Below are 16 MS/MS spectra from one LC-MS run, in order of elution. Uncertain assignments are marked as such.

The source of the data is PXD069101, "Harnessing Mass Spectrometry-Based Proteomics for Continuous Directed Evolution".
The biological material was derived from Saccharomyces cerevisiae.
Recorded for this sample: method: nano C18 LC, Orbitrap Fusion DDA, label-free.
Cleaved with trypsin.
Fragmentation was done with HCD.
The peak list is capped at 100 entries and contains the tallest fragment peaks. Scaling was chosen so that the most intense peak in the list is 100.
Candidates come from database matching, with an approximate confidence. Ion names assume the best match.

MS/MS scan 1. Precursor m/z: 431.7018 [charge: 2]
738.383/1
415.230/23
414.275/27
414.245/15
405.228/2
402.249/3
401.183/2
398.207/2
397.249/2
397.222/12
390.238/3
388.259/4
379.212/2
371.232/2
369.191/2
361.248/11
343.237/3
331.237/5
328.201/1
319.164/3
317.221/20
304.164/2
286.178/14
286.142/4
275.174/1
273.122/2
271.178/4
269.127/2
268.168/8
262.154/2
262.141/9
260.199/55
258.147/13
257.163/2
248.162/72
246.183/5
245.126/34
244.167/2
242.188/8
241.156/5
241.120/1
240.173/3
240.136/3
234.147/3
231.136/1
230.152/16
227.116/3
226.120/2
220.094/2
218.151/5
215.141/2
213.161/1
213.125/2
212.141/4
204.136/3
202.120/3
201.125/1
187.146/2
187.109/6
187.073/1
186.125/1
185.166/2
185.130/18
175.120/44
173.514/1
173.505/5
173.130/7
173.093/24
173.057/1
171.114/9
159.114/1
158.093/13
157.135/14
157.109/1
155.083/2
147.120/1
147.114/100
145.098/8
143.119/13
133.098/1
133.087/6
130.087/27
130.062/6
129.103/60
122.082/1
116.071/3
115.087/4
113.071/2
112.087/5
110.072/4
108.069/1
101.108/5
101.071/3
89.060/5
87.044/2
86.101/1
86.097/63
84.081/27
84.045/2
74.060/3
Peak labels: no assignments
Putative peptide: unidentified

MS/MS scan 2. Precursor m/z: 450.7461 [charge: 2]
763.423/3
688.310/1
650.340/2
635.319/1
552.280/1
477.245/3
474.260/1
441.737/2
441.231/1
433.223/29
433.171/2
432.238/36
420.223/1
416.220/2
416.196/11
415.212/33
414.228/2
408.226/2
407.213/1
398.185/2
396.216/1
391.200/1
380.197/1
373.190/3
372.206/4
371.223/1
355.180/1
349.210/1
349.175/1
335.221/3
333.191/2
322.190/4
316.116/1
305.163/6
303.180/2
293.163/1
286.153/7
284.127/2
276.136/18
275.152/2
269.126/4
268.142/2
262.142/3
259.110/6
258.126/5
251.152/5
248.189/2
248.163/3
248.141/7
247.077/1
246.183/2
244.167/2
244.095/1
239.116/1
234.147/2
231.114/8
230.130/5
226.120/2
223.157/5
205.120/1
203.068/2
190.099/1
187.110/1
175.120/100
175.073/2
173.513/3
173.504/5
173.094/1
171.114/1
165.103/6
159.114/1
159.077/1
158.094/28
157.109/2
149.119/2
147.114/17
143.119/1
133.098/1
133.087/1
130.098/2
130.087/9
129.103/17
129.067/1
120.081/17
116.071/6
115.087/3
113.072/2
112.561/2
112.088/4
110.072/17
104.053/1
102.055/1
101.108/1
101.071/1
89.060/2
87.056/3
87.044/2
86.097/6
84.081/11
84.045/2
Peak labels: 147.11 y1, 248.16 y2, 349.21 y3, 650.34 y6, 763.42 y7, 251.15 b2, 380.20 b3, 552.28 b5, 129.10 y1-H2O, 130.09 y1-NH3, 635.32 b6-H2O, 223.16 a2, 441.74 parent-H2O++, 84.05 imm. E-H2O, 84.08 imm. K-NH3, 86.10 imm. L/I, 101.11 imm. K, 102.06 imm. E, 110.07 imm. H
Putative peptide: HLETATTK (confidence 0.90)
Elemental formula: C38H65N11O14; Mass error: +7.1 ppm; Bond coverage: 6 of 7

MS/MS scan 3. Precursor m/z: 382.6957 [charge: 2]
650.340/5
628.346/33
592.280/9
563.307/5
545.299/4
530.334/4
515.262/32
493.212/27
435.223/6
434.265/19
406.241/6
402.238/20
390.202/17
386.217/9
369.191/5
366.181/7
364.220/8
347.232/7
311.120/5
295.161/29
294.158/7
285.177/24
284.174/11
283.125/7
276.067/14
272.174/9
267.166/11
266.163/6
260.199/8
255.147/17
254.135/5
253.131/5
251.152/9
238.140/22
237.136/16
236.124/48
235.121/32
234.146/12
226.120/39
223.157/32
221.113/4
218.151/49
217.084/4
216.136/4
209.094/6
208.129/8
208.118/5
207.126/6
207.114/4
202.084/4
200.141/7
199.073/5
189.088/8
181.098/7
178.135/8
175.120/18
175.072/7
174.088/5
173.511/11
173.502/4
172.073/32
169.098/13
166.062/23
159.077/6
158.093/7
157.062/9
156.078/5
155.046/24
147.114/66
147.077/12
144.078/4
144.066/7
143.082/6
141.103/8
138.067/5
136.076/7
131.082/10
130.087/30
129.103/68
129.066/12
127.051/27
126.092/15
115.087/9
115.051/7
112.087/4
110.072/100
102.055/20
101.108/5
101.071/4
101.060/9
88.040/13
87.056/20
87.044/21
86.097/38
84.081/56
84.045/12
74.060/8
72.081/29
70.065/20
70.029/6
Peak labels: 147.11 y1, 260.20 y2, 347.23 y3, 434.27 y4, 563.31 y5, 650.34 y6, 202.08 b2, 129.10 y1-H2O, 130.09 y1-NH3, 545.30 y5-H2O, 87.06 a1, 174.09 a2, 84.05 imm. E-H2O, 84.08 imm. K-NH3, 86.10 imm. L/I, 101.11 imm. K, 102.06 imm. E
Putative peptide: NSESSLK (confidence 0.90)
Elemental formula: C30H53N9O14; Mass error: +7.4 ppm; Bond coverage: 6 of 6

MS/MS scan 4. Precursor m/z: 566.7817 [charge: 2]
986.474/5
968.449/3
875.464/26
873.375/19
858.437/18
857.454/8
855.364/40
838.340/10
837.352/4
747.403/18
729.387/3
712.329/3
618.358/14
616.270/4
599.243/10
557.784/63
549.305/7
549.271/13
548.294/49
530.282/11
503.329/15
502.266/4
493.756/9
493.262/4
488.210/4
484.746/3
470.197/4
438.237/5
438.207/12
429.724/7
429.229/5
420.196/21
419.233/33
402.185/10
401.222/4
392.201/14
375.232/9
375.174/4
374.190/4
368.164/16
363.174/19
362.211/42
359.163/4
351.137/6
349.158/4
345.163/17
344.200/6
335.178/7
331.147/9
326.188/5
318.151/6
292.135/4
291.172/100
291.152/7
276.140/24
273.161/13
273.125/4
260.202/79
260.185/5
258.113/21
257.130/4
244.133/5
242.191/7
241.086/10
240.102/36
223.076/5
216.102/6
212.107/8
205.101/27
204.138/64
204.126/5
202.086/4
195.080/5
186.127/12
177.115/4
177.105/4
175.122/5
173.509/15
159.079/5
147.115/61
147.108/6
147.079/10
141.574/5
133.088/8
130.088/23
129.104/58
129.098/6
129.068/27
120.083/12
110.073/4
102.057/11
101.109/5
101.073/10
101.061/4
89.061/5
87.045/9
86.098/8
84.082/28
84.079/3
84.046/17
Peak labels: 147.12 y1, 260.20 y2, 375.23 y3, 503.33 y4, 618.36 y5, 747.40 y6, 875.46 y7, 438.24 y7++, 502.27 y8++, 258.11 b2, 873.38 b7, 129.10 y1-H2O, 130.09 y1-NH3, 242.19 y2-H2O, 729.39 y6-H2O, 857.45 y7-H2O, 858.44 y7-NH3, 429.23 y7-H2O++, 429.72 y7-NH3++, 493.26 y8-H2O++, 493.76 y8-NH3++, 240.10 b2-H2O, 241.09 b2-NH3, 368.16 b3-H2O, 855.36 b7-H2O, 968.45 b8-H2O, 102.06 a1, 557.78 parent-H2O++, 359.16 internal-DKD, 488.21 internal-EDKD, 84.05 imm. E-H2O, 84.08 imm. K-NH3, 86.10 imm. L/I, 101.07 imm. Q, 101.11 imm. K
Putative peptide: EQQEDKDLK (confidence 0.99)
Elemental formula: C46H77N13O20; Mass error: +7.1 ppm; Bond coverage: 8 of 8

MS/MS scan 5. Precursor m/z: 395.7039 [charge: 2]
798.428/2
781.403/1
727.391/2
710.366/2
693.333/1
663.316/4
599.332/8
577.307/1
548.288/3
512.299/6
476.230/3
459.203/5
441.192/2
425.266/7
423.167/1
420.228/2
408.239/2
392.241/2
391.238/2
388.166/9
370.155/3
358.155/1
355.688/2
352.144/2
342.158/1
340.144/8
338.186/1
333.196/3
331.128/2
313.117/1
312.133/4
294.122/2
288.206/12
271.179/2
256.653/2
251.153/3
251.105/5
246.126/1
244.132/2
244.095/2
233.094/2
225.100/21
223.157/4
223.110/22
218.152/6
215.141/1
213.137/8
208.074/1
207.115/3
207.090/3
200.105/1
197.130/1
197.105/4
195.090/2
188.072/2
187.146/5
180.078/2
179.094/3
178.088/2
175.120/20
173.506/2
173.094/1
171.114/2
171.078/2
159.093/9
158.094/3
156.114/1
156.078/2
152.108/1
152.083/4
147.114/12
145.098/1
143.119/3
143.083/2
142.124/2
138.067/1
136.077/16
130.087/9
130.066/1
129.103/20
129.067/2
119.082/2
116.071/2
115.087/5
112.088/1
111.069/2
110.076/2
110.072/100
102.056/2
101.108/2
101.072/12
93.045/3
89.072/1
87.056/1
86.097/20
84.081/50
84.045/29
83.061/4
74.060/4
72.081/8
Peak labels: no assignments
Putative peptide: unassigned

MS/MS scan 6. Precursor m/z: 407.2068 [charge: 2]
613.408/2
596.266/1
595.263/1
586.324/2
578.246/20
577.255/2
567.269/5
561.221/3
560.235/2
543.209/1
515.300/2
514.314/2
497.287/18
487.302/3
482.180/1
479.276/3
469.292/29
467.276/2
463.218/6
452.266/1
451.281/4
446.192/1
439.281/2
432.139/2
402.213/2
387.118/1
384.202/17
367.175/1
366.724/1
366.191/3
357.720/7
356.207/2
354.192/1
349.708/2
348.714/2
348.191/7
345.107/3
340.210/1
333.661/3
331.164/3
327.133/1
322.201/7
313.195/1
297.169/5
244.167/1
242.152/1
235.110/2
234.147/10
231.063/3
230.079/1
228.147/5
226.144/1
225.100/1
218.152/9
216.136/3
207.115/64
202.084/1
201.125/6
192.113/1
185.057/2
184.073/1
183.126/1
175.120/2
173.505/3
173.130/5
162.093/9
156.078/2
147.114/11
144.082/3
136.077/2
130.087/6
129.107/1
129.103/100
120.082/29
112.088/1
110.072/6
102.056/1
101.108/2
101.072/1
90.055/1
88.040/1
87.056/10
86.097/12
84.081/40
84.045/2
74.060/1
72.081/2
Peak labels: 147.11 y1, 218.15 y2, 225.10 b2, 596.27 b5, 129.10 y1-H2O, 130.09 y1-NH3, 201.13 y2-NH3, 578.25 b5-H2O, 84.08 imm. K-NH3, 87.06 imm. N, 101.11 imm. K, 110.07 imm. H
Putative peptide: SHNWAAK (confidence 0.75)

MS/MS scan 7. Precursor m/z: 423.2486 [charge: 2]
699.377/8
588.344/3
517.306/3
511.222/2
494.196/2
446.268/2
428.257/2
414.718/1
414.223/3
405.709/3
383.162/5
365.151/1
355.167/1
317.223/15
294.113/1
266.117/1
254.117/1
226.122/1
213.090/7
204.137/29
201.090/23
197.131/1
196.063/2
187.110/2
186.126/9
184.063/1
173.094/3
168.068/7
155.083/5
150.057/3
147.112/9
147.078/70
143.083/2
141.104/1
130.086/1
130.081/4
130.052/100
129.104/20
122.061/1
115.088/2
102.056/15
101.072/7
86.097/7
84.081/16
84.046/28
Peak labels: no assignments
Putative peptide: not identified

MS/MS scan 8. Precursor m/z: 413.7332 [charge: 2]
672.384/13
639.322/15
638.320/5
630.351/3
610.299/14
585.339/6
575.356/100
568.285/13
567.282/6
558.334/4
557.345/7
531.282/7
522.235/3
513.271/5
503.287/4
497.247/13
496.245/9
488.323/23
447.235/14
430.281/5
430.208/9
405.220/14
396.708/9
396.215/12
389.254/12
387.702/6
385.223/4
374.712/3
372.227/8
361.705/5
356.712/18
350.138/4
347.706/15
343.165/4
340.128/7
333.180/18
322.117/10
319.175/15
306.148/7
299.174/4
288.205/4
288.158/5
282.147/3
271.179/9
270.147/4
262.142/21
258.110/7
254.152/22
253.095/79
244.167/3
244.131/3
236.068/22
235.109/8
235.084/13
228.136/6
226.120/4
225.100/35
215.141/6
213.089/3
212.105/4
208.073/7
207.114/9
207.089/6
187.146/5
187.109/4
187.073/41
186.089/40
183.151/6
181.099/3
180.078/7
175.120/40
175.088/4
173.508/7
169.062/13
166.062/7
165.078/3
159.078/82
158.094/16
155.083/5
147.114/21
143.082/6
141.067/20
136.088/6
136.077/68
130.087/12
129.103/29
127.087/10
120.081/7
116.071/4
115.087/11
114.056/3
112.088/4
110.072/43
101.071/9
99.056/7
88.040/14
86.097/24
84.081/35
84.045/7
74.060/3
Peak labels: 175.12 y1, 288.21 y2, 488.32 y4, 225.10 b2, 158.09 y1-NH3, 271.18 y2-NH3, 585.34 y5-NH3, 361.71 y6-NH3++, 207.09 b2-H2O, 322.12 b3-NH3, 522.24 b5-NH3, 405.22 parent-NH3++, 86.10 imm. L/I, 110.07 imm. H, 112.09 imm. R-NH3
Putative peptide: SHNSLLR (confidence 0.25)

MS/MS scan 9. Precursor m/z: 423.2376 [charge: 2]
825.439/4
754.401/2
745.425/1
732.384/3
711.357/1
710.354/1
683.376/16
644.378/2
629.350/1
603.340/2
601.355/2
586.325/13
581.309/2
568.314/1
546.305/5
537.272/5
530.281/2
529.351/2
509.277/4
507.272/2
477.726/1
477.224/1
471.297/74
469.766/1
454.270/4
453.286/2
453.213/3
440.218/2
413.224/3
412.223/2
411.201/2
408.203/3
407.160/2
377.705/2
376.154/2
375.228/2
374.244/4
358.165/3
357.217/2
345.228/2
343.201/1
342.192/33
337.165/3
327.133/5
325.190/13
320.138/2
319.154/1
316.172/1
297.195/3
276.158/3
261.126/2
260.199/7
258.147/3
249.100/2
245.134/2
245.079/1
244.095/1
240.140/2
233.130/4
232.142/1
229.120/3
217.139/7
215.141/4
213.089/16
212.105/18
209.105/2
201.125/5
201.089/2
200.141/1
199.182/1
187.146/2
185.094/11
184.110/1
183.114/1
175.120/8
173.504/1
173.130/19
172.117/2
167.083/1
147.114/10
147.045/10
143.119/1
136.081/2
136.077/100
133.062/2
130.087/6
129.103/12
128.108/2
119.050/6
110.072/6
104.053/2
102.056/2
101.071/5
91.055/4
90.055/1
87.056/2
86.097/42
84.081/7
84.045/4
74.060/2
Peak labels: 147.11 y1, 276.16 y2, 375.23 y3, 603.34 y5, 732.38 y6, 358.17 b3, 129.10 y1-H2O, 130.09 y1-NH3, 258.15 y2-H2O, 357.22 y3-H2O, 215.14 a2, 84.05 imm. E-H2O, 84.08 imm. K-NH3, 86.10 imm. L/I, 102.06 imm. E
Putative peptide: IEDLVEK (confidence 0.70) or LDELVEK (confidence 0.20)

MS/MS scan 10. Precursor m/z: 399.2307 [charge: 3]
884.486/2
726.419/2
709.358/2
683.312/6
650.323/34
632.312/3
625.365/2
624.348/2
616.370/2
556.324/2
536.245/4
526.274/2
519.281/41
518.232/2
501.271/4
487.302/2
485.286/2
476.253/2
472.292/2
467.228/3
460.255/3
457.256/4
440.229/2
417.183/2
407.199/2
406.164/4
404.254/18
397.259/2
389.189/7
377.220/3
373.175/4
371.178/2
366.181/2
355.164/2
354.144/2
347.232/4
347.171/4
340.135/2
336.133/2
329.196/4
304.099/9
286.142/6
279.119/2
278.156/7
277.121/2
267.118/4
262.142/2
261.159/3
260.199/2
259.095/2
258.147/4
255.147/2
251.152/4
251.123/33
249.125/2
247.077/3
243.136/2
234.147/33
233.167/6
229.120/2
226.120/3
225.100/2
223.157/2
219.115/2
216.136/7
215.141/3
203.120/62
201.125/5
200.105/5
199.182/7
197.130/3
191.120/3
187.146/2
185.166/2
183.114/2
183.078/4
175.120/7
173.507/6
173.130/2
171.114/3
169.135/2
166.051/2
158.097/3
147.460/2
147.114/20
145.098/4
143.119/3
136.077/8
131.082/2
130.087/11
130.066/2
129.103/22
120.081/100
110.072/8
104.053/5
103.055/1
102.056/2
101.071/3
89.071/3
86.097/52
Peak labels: 147.11 y1, 261.16 y2, 131.08 y2++, 616.37 y5, 377.22 y6++, 129.10 y1-H2O, 130.09 y1-NH3, 476.25 y8-H2O++, 199.18 a2, 86.10 imm. L/I, 102.06 imm. E, 110.07 imm. H
Putative peptide: LIESHLELNK (confidence 0.90)
Elemental formula: C53H90N14O17; Mass error: +7.9 ppm; Bond coverage: 4 of 9

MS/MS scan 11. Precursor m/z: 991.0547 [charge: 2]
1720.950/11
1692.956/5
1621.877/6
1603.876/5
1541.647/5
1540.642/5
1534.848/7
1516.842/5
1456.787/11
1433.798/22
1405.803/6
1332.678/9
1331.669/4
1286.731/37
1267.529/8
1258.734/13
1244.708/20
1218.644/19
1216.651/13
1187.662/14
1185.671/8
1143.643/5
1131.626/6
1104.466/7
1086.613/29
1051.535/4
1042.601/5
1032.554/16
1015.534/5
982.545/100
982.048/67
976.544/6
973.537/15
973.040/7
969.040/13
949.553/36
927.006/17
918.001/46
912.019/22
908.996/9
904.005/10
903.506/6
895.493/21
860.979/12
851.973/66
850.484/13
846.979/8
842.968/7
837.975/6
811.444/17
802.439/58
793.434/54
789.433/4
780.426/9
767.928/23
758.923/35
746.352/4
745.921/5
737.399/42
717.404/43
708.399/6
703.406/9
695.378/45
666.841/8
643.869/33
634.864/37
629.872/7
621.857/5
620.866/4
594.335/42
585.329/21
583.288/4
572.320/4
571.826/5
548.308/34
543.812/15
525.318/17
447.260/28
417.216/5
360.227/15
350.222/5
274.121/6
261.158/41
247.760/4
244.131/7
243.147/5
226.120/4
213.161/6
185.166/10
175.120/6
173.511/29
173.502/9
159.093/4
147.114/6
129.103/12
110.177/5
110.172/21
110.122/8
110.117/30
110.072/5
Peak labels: no assignments
Putative peptide: unassigned

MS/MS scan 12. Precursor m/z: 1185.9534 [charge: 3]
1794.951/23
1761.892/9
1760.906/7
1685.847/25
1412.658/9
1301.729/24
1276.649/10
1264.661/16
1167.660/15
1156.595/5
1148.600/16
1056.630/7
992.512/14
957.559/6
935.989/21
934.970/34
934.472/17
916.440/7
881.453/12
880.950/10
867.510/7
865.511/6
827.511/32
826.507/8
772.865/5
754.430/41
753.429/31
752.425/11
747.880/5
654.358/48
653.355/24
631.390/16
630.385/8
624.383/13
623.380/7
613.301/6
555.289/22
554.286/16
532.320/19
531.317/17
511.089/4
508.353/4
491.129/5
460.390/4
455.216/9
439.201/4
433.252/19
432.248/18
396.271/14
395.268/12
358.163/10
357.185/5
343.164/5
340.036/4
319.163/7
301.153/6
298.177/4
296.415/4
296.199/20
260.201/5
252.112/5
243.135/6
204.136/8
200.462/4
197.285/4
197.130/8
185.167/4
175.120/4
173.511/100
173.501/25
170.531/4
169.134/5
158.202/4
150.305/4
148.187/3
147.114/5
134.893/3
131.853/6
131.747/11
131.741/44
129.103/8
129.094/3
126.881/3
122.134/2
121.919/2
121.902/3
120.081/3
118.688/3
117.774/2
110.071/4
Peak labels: no assignments
Putative peptide: no peptide assigned

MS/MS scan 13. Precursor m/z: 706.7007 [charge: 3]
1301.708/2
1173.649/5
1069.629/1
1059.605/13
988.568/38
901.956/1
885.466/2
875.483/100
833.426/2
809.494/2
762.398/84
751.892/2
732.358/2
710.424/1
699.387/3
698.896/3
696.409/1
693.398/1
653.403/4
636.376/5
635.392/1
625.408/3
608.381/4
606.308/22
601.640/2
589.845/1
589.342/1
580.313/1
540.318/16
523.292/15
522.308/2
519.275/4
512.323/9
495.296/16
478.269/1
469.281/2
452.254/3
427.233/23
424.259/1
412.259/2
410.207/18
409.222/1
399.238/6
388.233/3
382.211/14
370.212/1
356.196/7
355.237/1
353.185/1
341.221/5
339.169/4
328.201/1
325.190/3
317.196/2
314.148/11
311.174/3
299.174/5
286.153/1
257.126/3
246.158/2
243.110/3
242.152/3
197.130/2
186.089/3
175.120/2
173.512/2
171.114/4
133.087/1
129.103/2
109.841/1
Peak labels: 732.36 y7, 751.89 y14++, 833.43 y15++, 901.96 y16++, 601.64 y16+++, 129.10 y1-H2O, 328.20 y3-H2O
Putative peptide: TTLHYALSELEKDAAEQAK (confidence 0.60)

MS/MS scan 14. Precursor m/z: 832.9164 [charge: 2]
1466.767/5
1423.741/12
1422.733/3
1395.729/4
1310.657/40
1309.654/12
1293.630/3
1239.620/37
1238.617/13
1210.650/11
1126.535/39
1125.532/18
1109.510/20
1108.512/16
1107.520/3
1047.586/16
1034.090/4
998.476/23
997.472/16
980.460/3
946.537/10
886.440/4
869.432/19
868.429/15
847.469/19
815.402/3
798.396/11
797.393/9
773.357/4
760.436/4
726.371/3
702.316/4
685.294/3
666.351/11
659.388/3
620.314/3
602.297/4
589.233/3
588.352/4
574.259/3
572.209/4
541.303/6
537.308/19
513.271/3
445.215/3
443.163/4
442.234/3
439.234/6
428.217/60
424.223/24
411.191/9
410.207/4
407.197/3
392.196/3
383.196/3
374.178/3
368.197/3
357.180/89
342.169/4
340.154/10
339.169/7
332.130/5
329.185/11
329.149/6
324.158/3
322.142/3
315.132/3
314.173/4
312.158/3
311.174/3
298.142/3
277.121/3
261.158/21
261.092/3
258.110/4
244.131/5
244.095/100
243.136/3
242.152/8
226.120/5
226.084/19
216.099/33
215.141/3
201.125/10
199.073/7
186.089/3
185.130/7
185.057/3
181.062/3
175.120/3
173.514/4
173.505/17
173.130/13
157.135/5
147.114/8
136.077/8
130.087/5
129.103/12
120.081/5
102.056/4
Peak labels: no assignments
Putative peptide: no peptide assigned

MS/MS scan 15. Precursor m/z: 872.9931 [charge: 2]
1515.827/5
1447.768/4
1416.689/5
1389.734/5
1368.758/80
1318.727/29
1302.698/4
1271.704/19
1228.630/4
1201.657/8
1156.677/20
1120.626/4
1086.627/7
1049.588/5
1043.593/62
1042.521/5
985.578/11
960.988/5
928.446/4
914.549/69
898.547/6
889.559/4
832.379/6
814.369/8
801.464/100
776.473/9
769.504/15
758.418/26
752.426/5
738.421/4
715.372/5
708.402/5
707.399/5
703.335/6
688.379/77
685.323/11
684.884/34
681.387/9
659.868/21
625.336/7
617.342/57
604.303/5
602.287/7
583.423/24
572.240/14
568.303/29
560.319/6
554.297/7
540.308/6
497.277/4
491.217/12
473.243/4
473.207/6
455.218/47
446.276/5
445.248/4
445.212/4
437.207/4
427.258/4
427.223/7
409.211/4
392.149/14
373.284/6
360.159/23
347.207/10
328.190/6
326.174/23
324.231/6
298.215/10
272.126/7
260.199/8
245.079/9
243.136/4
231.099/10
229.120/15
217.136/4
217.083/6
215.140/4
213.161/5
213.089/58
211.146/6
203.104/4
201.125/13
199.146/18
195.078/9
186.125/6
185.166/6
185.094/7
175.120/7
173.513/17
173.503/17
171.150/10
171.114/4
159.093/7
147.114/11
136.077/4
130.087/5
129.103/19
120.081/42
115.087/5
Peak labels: 147.11 y1, 260.20 y2, 373.28 y3, 776.47 y8, 889.56 y9, 1049.59 y10, 1120.63 y11, 1318.73 y13, 659.87 y13++, 1447.77 y14, 199.15 b2, 298.22 b3, 427.26 b4, 129.10 y1-H2O, 130.09 y1-NH3, 171.15 a2, 120.08 imm. F
Putative peptide: VVVEPTAC(cam)LGFAGALLK (confidence 0.90)
Elemental formula: C80H133N19O22S; Mass error: +7.1 ppm; Bond coverage: 10 of 16

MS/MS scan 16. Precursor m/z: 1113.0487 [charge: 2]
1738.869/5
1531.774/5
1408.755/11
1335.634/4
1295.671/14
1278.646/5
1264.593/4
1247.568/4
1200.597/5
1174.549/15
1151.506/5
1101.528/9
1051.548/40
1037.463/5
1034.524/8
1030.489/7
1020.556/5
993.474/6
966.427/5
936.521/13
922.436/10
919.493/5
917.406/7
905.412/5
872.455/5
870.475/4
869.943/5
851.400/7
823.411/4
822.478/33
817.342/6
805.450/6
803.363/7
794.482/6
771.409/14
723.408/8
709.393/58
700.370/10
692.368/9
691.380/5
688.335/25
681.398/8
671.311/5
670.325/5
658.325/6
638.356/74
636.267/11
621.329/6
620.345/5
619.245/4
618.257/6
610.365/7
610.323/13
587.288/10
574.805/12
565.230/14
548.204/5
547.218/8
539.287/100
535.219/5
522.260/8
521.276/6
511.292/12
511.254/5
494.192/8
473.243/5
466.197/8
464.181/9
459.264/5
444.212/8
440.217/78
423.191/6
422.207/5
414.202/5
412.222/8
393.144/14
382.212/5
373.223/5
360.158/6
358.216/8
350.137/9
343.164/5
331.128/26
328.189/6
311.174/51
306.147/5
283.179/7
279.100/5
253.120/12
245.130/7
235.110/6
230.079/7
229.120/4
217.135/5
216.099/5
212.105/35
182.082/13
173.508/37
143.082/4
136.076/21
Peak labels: no assignments
Putative peptide: not identified